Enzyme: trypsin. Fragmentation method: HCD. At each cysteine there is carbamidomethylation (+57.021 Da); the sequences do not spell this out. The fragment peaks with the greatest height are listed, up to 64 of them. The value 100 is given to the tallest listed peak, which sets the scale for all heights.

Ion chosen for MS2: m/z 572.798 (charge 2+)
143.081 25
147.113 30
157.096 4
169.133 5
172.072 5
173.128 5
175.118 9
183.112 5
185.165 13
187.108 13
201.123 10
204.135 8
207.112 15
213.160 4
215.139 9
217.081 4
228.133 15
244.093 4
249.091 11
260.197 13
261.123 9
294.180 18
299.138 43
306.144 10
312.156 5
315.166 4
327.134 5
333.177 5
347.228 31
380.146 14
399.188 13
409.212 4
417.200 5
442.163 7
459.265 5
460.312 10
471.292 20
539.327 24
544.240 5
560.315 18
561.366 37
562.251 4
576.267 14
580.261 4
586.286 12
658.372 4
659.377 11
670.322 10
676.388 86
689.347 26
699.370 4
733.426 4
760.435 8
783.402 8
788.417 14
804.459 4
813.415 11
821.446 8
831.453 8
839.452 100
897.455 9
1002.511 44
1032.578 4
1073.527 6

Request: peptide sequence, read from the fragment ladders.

A neutral mass of 1143.581 Da follows from the precursor at m/z 572.798 with charge 2+.

Stepping through the y ions from the C-terminus, beginning from water plus a proton (19.018):
y1 147.113: +128.095 = K
y2 260.197: +113.084 = L/I
y3 347.228: +87.031 = S
y4 460.312: +113.084 = L/I
y5 561.366: +101.054 = T
y6 676.388: +115.022 = D
y7 839.452: +163.064 = Y
y8 1002.511: +163.059 = Y
From the last y ion up to MH+: 142.08 = possibly A + A

b ions: N-terminus first, starting mass one proton (1.007):
b2 143.081: +142.074 = possibly A + A
b3 306.144: +163.063 = Y

From these steps alone: [gap 142.074]YYDTLSLK. I and L are not distinguished.

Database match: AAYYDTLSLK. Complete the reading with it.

Gap 142.074 -> AA (142.074)
Peptide mass: 1143.581 Da (calculated).

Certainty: confident
Ions assigned: 147.113 = y(1) | 260.197 = y(2) | 347.228 = y(3) | 460.312 = y(4) | 561.366 = y(5) | 676.388 = y(6) | 839.452 = y(7) | 1002.511 = y(8) | 143.081 = b(2) | 306.144 = b(3) | 658.372 = y(6)-H2O | 821.446 = y(7)-H2O | 173.128 = int. LS-CO | 183.112 = int. LS-H2O | 201.123 = int. LS | 215.139 = int. TL | 217.081 = int. DT | 299.138 = int. YY-CO | 327.134 = int. YY | 380.146 = int. YDT | 417.200 = int. DTLS | 442.163 = int. YYD